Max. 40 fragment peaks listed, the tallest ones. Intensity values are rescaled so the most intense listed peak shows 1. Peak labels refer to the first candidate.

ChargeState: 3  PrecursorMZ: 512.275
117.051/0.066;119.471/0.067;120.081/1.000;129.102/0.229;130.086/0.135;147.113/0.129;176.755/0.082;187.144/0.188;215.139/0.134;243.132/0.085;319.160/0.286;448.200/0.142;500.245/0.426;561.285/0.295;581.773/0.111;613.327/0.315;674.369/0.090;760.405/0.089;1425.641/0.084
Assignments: imm(F) at 120.081, y1-H2O+ at 129.102, y1-NH3+ at 130.086, y1+ at 147.113, internal TL-CO at 187.144, internal TL at 215.139, internal LE at 243.132, y3+ at 319.160, y4+ at 448.200, b4+ at 500.245, y5+ at 561.285, b5+ at 613.327, y6+ at 674.369, b6+ at 760.405
Leading candidate: IRDDLFTLLEGDK (99%)
Mods: none
Chemical formula: C68H111N17O23
Matched intensity: 90%
Cleavages seen: 8 of 12
Protein: Aspartokinase 3 (yclM, P94417)
Position in protein: 93-105
Protein's organism: Bacillus subtilis
Order taken from the database: I1-D4, G11-D12

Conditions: Taxonomy: Bacillus subtilis subsp. subtilis str. 168. For digestion, trypsin was used. Run on Q Exactive.